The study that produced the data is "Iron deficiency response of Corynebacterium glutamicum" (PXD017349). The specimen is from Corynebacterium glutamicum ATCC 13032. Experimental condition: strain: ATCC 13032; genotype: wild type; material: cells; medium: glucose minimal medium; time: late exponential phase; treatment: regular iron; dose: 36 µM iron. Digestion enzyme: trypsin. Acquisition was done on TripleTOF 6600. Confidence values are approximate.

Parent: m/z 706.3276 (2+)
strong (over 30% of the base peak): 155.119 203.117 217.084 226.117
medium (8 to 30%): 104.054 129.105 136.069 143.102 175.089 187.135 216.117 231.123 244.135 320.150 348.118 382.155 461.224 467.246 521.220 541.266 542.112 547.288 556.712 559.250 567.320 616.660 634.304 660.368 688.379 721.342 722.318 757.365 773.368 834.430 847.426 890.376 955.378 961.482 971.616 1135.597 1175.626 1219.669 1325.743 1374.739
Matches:
1. VMSEMLSKDSGDL: 90%
Mods: none | Calculated monoisotopic mass: 1410.6371 Da | Intensity explained: 8% | Bond coverage: 3 of 12 | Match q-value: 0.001 | Taxon: Corynebacterium glutamicum | Observed mass: 1410.641 Da
Annotated peaks: 634.304 is y6 | 721.342 is y7 +S | 834.430 is y8 +L | 104.054 is imm. M